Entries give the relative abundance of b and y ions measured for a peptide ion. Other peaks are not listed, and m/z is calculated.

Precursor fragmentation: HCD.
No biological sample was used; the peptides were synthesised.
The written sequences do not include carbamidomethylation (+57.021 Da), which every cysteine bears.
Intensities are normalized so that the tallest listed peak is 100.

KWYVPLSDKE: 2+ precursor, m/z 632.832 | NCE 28
148.060 = 2.94 y1
276.155 = 20.59 y2
315.182 = 10.29 b2
391.182 = 5.88 y3
478.214 = 14.70 y4
559.306 = 4.41 b9++
577.313 = 45.59 b4
674.366 = 5.88 b5
688.351 = 100.00 y6
787.420 = 22.06 y7
874.482 = 4.41 b7
950.483 = 35.28 y8
989.509 = 16.17 b8
1136.562 = 30.87 y9

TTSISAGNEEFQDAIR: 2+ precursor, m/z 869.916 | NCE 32
175.119 = 16.00 y1
203.103 = 18.01 b2
288.203 = 7.00 y2
290.135 = 15.00 b3
359.240 = 37.01 y3
403.219 = 2.00 b4
474.267 = 15.00 y4
490.251 = 3.00 b5
602.326 = 16.00 y5
625.294 = 1.00 y11++
668.810 = 2.00 y12++
732.352 = 2.00 b8
749.394 = 32.01 y6
878.437 = 30.00 y7
990.437 = 2.00 b10
1007.479 = 22.00 y8
1121.522 = 21.00 y9
1178.544 = 87.99 y10
1249.581 = 52.98 y11
1336.613 = 100.00 y12
1449.697 = 9.00 y13
1536.729 = 10.00 y14

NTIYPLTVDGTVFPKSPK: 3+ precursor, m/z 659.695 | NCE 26
216.098 = 30.00 b2
244.166 = 6.00 y2
329.182 = 21.00 b3
331.198 = 4.00 y3
480.779 = 1.00 y9++
492.245 = 4.00 b4
538.293 = 2.00 y10++
556.345 = 12.00 y5
587.827 = 2.00 y11++
638.351 = 7.00 y12++
694.893 = 4.00 y13++
703.414 = 9.00 y6
743.419 = 100.00 y14++
802.482 = 4.00 y7
824.951 = 87.99 y15++
881.493 = 24.00 y16++
903.530 = 2.00 y8
960.551 = 9.00 y9
1075.578 = 9.00 y10
1174.647 = 5.00 y11
1275.694 = 5.00 y12

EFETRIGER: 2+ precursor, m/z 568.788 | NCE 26
175.119 = 58.01 y1
277.118 = 3.00 b2
315.688 = 3.00 y5++
361.183 = 12.00 y3
366.212 = 93.02 y6++
430.733 = 5.00 y7++
474.267 = 18.01 y4
504.267 = 100.00 y8++
962.458 = 56.98 b8

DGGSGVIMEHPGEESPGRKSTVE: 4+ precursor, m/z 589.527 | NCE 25
148.060 = 22.00 y1
173.056 = 22.00 b2
230.077 = 18.99 b3
317.109 = 8.00 b4
374.131 = 4.00 b5
458.228 = 6.00 y13+++
473.199 = 7.00 b6
480.759 = 6.00 y9++
503.915 = 4.00 y14+++
545.280 = 3.00 y10++
586.283 = 4.00 b7
590.609 = 35.01 y16+++
628.304 = 100.00 y17+++
661.326 = 28.00 y18+++
680.334 = 77.00 y19+++
686.839 = 27.00 y13++
709.344 = 32.01 y20+++
728.351 = 34.01 y21+++
747.359 = 6.00 y22+++
755.368 = 10.00 y14++
819.890 = 12.00 y15++
885.410 = 22.00 y16++
941.952 = 15.00 y17++

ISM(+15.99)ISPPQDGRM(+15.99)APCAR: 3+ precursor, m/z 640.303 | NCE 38
175.119 = 35.00 y1
201.123 = 25.00 b2
246.156 = 2.50 y2
348.159 = 45.00 b3
467.721 = 50.00 y8++
503.239 = 22.50 y4
525.234 = 5.00 y9++
574.277 = 22.50 y5
637.790 = 22.50 y11++
686.316 = 100.00 y12++
721.312 = 15.00 y6
729.832 = 92.53 y13++
786.375 = 40.00 y14++
870.439 = 10.00 b8

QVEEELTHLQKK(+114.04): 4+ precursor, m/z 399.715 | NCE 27
131.081 = 4.00 y1++
228.134 = 14.00 b2
261.156 = 32.01 y1
357.177 = 14.00 b3
384.230 = 68.02 y5++
389.251 = 21.00 y2
434.754 = 100.00 y6++
486.219 = 17.00 b4
489.932 = 4.00 y11+++
491.296 = 75.00 y7++
517.309 = 17.00 y3
555.817 = 47.00 y8++
615.262 = 8.00 b5
620.338 = 15.00 y9++
630.393 = 43.99 y4
668.349 = 10.00 b11++
684.859 = 14.00 y10++
767.452 = 13.00 y5
868.500 = 7.00 y6

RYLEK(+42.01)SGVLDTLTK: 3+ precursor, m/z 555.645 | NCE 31
147.113 = 5.00 y1
248.160 = 16.00 y2
320.172 = 4.00 b2
345.705 = 5.00 y6++
361.245 = 8.00 y3
366.706 = 14.00 b5++
395.239 = 2.00 y7++
410.222 = 6.00 b6++
433.256 = 21.00 b3
438.732 = 7.00 b7++
462.292 = 24.00 y4
488.267 = 1.00 b8++
552.319 = 2.00 y10++
562.298 = 38.99 b4
577.319 = 41.99 y5
690.403 = 100.00 y6
732.404 = 28.00 b5
789.472 = 18.99 y7
819.436 = 15.00 b6
846.493 = 39.99 y8
876.457 = 54.98 b7
933.525 = 34.01 y9
975.526 = 16.00 b8
1103.631 = 1.00 y10

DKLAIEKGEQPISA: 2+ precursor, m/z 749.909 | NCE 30
177.087 = 36.01 y2
244.129 = 81.98 b2
290.171 = 6.00 y3
357.213 = 73.00 b3
387.224 = 100.00 y4
428.250 = 70.02 b4
492.772 = 2.00 b9++
515.282 = 9.00 y5
541.334 = 45.00 b5
556.801 = 29.00 b10++
605.327 = 64.99 b11++
661.869 = 54.00 b12++
670.377 = 25.00 b6
692.396 = 6.00 y13++
701.346 = 5.00 y7
705.385 = 23.00 b13++
798.472 = 15.00 b7
829.441 = 22.00 y8
855.493 = 9.00 b8
958.484 = 34.01 y9
984.536 = 17.00 b9
1071.568 = 26.00 y10
1112.595 = 83.98 b10
1142.605 = 42.99 y11
1209.647 = 2.00 b11
1255.689 = 21.00 y12
1322.731 = 7.00 b12

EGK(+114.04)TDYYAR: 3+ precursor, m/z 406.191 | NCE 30
175.119 = 24.00 y1
205.113 = 6.00 y3++
246.156 = 62.99 y2
286.645 = 3.00 y4++
409.219 = 100.00 y3
429.209 = 3.00 b3
530.257 = 2.00 b4
572.283 = 46.00 y4
645.284 = 2.00 b5
687.310 = 17.00 y5
788.357 = 12.00 y6

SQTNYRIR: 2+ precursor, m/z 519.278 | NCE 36
175.119 = 91.31 y1
216.098 = 100.00 b2
288.203 = 28.27 y2
304.187 = 43.48 y4++
317.146 = 10.87 b3
361.209 = 6.52 y5++
411.733 = 25.00 y6++
444.304 = 2.17 y3
475.762 = 17.40 y7++
594.252 = 3.26 b5
607.367 = 11.96 y4
721.410 = 13.05 y5
750.353 = 34.79 b6
822.458 = 36.96 y6
863.437 = 9.78 b7

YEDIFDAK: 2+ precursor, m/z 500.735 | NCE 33
147.113 = 36.01 y1
218.150 = 68.02 y2
293.113 = 30.00 b2
333.177 = 37.99 y3
408.140 = 28.00 b3
480.245 = 52.00 y4
593.329 = 29.00 y5
708.356 = 100.00 y6
837.399 = 52.00 y7

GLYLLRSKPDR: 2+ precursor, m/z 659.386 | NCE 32
171.113 = 3.00 b2
175.119 = 100.00 y1
290.146 = 2.00 y2
334.176 = 15.00 b3
387.199 = 9.00 y3
436.259 = 1.00 y7++
447.260 = 6.00 b4
492.801 = 1.00 y8++
515.294 = 4.00 y4
560.344 = 2.00 b5
572.330 = 2.00 b10++
574.333 = 2.00 y9++
602.326 = 9.00 y5
716.445 = 5.00 b6
803.477 = 1.00 b7
931.572 = 9.00 b8
1143.652 = 50.98 b10

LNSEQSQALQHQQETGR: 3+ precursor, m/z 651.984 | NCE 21
228.134 = 44.82 b2
315.166 = 6.90 b3
428.207 = 5.17 y7++
444.209 = 6.90 b4
492.236 = 5.17 y8++
548.778 = 8.62 y9++
572.267 = 3.45 b5
584.297 = 12.07 y10++
590.289 = 1.72 y5
648.326 = 10.35 y11++
691.842 = 37.94 y12++
746.861 = 1.72 b13++
755.871 = 31.03 y13++
811.382 = 1.72 b14++
820.393 = 18.97 y14++
855.407 = 5.17 y7
863.909 = 100.00 y15++
920.930 = 15.52 y16++